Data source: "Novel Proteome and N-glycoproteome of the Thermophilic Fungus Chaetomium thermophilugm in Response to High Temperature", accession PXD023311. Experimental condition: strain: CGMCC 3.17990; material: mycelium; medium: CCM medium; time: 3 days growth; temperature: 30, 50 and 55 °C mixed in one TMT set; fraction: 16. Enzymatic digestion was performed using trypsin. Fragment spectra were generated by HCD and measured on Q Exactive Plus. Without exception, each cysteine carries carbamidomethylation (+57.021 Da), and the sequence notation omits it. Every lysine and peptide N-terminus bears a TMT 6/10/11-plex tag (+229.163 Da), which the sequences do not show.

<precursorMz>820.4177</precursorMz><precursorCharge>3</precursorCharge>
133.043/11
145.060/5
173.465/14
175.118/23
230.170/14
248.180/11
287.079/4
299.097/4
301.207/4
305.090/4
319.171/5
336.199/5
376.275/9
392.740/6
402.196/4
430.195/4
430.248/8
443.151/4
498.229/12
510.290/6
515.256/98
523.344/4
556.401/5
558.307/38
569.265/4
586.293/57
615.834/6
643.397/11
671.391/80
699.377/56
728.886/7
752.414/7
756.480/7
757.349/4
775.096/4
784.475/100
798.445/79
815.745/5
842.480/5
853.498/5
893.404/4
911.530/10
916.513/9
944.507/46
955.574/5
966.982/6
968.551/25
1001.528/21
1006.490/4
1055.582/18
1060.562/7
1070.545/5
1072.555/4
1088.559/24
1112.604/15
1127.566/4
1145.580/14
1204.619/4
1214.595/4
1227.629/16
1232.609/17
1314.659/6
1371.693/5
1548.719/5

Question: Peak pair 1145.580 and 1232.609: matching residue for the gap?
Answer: The spacing comes out at 87.029. That corresponds to serine (S), residue mass 87.032.

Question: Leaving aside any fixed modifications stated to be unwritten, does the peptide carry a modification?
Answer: The answer is yes: deamidation on N11.

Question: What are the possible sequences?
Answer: AEQLLCGSGSN[+0.9840]GSGIVLAPGADR (prob. 0.99)

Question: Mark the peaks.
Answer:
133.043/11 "imm. C(cam)"
145.060/5 "int GS"
173.465/14 "?"
175.118/23 "y1"
230.170/14 "whole tag"
248.180/11 "?"
287.079/4 "int CGS-18"
299.097/4 "?"
301.207/4 "b1"
305.090/4 "int CGS"
319.171/5 "?"
336.199/5 "?"
376.275/9 "?"
392.740/6 "?"
402.196/4 "?"
430.195/4 "?"
430.248/8 "b2"
443.151/4 "?"
498.229/12 "y5-17"
510.290/6 "?"
515.256/98 "y5"
523.344/4 "?"
556.401/5 "?"
558.307/38 "b3"
569.265/4 "y6-17"
586.293/57 "y6"
615.834/6 "?"
643.397/11 "a4"
671.391/80 "b4"
699.377/56 "y7"
728.886/7 "?"
752.414/7 "?"
756.480/7 "a5"
757.349/4 "?"
775.096/4 "?"
784.475/100 "b5"
798.445/79 "y8"
815.745/5 "?"
842.480/5 "?"
853.498/5 "?"
893.404/4 "?"
911.530/10 "y9"
916.513/9 "a6"
944.507/46 "b6"
955.574/5 "?"
966.982/6 "?"
968.551/25 "y10"
1001.528/21 "b7"
1006.490/4 "y21-18^2"
1055.582/18 "y11"
1060.562/7 "a8"
1070.545/5 "b8-18"
1072.555/4 "?"
1088.559/24 "b8"
1112.604/15 "y12"
1127.566/4 "b9-18"
1145.580/14 "b9"
1204.619/4 "a10"
1214.595/4 "b10-18"
1227.629/16 "y13"
1232.609/17 "b10"
1314.659/6 "y14"
1371.693/5 "y15"
1548.719/5 "b14"